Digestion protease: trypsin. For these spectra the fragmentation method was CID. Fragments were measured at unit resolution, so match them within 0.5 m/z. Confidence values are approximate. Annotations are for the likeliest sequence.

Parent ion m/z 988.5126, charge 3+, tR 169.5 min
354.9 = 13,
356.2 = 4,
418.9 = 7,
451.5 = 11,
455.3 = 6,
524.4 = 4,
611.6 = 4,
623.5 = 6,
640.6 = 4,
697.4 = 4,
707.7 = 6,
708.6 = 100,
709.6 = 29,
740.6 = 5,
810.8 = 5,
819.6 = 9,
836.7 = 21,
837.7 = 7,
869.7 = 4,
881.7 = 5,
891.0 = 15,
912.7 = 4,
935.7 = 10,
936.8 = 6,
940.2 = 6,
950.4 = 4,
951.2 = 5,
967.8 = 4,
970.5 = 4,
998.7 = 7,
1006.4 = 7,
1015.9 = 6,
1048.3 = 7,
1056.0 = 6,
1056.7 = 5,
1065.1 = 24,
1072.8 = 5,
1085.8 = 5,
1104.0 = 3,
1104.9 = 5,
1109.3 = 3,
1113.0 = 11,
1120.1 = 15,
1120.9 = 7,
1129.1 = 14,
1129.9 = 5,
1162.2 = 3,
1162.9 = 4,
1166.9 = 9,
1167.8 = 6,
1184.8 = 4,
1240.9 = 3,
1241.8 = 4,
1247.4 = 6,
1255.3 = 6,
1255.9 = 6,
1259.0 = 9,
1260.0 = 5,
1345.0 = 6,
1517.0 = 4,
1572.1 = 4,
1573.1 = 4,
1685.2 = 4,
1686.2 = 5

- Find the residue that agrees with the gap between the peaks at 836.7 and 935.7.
  A residue mass of 99.1, that of valine (V), matches the observed gap of 99.0.

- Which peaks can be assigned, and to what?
  354.9 = y3(2+) | 356.2 = b3 | 418.9 = y4(2+) | 451.5 = y1 | 455.3 = b4 | 524.4 = b5-H2O | 611.6 = y2 | 623.5 = b6-H2O | 640.6 = y8(2+) | 708.6 = y3 | 709.6 = y3 iso1 | 740.6 = b7 | 810.8 = y11(2+) | 819.6 = y4-NH3 | 836.7 = y4 | 837.7 = y4 iso1 | 869.7 = b8 | 891.0 = y12(2+) | 935.7 = y5 | 936.8 = y5 iso1 | 940.2 = y13(2+) | 998.7 = b9 | 1048.3 = y15(2+) | 1085.8 = b10 | 1113.0 = y16(2+) | 1162.2 = y17(2+) | 1184.8 = b11 | 1255.3 = y19(2+)

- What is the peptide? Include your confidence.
  NQLVSVVEESVC(+57.02)NLLNTEVQPC(+57.02)K(+304.21)
Estimated confidence: near certain
Alternatives: none